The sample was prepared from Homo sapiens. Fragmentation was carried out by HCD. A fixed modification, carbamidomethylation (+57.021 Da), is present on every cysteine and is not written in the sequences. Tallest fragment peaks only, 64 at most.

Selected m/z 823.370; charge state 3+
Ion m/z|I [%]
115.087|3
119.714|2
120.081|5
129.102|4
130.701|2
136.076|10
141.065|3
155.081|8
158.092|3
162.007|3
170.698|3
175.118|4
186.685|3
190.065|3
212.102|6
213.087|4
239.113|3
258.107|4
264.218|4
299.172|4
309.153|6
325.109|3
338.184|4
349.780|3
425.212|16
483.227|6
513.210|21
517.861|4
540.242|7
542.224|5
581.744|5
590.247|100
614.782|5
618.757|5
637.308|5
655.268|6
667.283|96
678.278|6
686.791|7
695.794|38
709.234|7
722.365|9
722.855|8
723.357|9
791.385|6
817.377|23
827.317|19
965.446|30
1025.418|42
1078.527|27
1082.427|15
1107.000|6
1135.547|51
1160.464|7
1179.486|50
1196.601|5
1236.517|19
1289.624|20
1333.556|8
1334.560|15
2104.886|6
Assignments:
y1 175.12
y3 425.21
y4 540.24
y5 655.27
y7 827.32
y9 1025.42
y9 2+ 513.21
y10 1082.43
y11 1179.49
y11 2+ 590.25
y12 1236.52
y12 2+ 618.76
y13 1333.56
y13 2+ 667.28
y14 2+ 695.79
b5 637.31
b8 965.45
b8 2+ 483.23
b9 1078.53
b10 1135.55
b12 1289.62
y1-NH3 158.09
y14-H2O 2+ 686.79
precursor-H2O 3+ 817.38
internal GP 155.08
internal GPG 212.10
internal QE 258.11
internal GPGP 309.15
Y immonium 136.08
Shortlist: {"(ac)-HCLALQEALGPGPGPTGDDDYSR": "high, 90%"}
Modifications: acetylation on the N-terminus; Elemental formula: C104H158N30O38S; Calculated monoisotopic mass: 2467.1074 Da; Matched intensity: 80%; Bonds covered: 13 of 22; From protein: Probable thioesterase PNKD (PNKD, Q8N490); Residues: 346-368; Protein's organism: Homo sapiens; Measured neutral mass: 2467.088 Da